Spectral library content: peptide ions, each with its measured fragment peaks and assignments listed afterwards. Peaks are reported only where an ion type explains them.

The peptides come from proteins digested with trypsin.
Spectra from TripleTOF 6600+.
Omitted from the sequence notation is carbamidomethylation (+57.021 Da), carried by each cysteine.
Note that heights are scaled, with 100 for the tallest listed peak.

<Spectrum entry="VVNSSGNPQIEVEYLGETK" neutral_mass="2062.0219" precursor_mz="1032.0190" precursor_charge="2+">
<mz>171.111 171.146 313.192 339.202 434.226 547.304 641.293 658.313 710.364 839.408 938.495 1067.523 1108.527 1125.565 1180.604 1224.641 1308.666 1353.680 1387.689 1405.722</mz>
<ab>2 2 10 4 13 8 15 17 21 31 17 29 4 6 19 6 8 6 6 100</ab>
<annotation>"LG internal" "a2" "b3" "PQI internal" "y4" "y5" "b7-NH3" "b7" "y6" "y7" "y8" "y9" "b11-NH3" "b11" "y10" "b12" "y11" "b13" "y12-H2O" "y12"</annotation>
</Spectrum>
Probability: 99%

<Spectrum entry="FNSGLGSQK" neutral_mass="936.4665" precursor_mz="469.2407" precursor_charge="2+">
<mz>120.079 129.103 147.112 234.125 245.091 258.145 262.119 349.151 362.202 389.145 419.225 460.235 460.729 502.230 532.310 589.331 658.347 676.363 772.391 773.378 790.405 937.479</mz>
<ab>37 2 2 3 13 2 29 6 3 5 18 17 22 3 9 20 6 73 2 8 23 100</ab>
<annotation>"F immonium" "y1-H2O" "y1" "a2" "b2-NH3" "y2-NH3" "b2" "b3" "y3" "b4-NH3" "y4" "p-H2O++" "p-NH3++" "b5-NH3" "y5" "y6" "y7-H2O" "y7" "y8-H2O" "y8-NH3" "y8" "p"</annotation>
</Spectrum>
Probability: 99%